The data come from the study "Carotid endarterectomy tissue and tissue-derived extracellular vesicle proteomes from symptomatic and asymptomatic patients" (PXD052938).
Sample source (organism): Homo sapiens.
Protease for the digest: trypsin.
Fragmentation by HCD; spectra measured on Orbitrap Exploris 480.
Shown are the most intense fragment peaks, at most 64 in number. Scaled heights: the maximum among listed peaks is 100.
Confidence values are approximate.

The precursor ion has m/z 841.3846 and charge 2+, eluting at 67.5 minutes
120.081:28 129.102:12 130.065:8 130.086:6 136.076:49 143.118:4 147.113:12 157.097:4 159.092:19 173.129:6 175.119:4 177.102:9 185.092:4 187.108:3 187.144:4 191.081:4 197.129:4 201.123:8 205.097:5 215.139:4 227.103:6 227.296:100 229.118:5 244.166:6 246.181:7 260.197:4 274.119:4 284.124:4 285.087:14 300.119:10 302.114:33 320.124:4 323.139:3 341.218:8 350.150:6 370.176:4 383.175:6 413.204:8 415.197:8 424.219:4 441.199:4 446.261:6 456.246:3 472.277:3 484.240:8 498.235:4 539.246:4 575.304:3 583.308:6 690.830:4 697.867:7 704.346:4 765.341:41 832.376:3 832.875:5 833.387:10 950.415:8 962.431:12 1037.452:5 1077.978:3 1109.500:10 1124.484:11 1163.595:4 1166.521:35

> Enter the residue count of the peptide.
Peptide length = 14 residues.

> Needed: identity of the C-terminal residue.
The residue is lysine (K).

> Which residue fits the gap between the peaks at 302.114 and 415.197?
The gap is 113.083, which matches leucine or isoleucine (L/I), residue mass 113.084.

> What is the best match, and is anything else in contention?
1) WDLTGFEEEEEAVK	0.99

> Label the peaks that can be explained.
| m/z | ion |
|---|---|
| 120.081 | imm F |
| 129.102 | y1-H2O |
| 130.086 | y1-NH3 |
| 147.113 | y1 |
| 159.092 | imm W |
| 246.181 | y2 |
| 274.119 | a2 |
| 302.114 | b2 |
| 415.197 | b3 |
| 446.261 | y4 |
| 498.235 | b4-H2O |
| 575.304 | y5 |
| 690.830 | y12++ |
| 704.346 | y6 |
| 832.376 | p-H2O++ |
| 832.875 | p-NH3++ |
| 833.387 | y7 |
| 962.431 | y8 |
| 1109.500 | y9 |
| 1166.521 | y10 |

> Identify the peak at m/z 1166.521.
The signal at m/z 1166.521 corresponds to y10, namely the last 10 residues (GFEEEEEAVK), charge 1+.